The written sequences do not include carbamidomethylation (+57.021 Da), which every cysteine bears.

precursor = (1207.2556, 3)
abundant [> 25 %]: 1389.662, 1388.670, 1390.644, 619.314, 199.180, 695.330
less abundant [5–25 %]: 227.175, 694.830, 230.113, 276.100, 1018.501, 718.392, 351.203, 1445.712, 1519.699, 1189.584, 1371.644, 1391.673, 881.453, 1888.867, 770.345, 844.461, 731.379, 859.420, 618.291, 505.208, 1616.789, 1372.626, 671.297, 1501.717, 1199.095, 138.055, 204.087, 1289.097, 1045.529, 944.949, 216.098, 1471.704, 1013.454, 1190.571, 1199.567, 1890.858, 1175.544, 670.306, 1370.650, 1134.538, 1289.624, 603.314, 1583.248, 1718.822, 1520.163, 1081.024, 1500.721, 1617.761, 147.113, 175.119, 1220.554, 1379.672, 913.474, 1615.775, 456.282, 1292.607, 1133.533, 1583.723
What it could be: {"LITQM[Oxidation]QLSLAESEASLGNTN[Deamidated]IPASDHYVGPNGFK": "45%", "LITQM[Oxidation]QLSLAESEASLGN[Deamidated]TNIPASDHYVGPNGFK": "20%"}
Assigned peaks under the best match: 147.113 [y1] | 199.180 [a2] | 216.098 [int. NT] | 227.175 [b2] | 230.113 [int. TQ] | 276.100 [int. QM[Oxidation]] | 351.203 [y3] | 456.282 [b4] | 505.208 [int. TQM[Oxidation]Q] | 603.314 [b5] | 619.314 [y6] | 694.830 [y13^2] | 695.330 [y13^2 M+1] | 718.392 [y7] | 731.379 [b6] | 844.461 [b7] | 859.420 [y16^2] | 881.453 [y8] | 913.474 [b8-H2O] | 944.949 [y18^2] | 1018.501 [y9] | 1133.533 [y10] | 1134.538 [y10 M+1] | 1220.554 [y11] | 1370.650 [y13-H2O] | 1371.644 [y13-NH3] | 1379.672 [y27-H2O^2] | 1388.670 [y13] | 1389.662 [y13 M+1] | 1500.721 [y29-NH3^2] | 1501.717 [y14] | 1616.789 [y15] | 1888.867 [y18]

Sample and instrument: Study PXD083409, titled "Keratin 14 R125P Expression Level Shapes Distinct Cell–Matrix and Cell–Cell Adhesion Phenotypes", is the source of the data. Biological source: Homo sapiens. Conditions of this sample: material: integrin adhesion complexes from keratinocytes; time: 72 h culture; extract: DTBP-crosslinked integrin adhesion complex isolation, in-gel trypsin digestion. Proteins were proteolysed with trypsin. MS used: Q Exactive HF.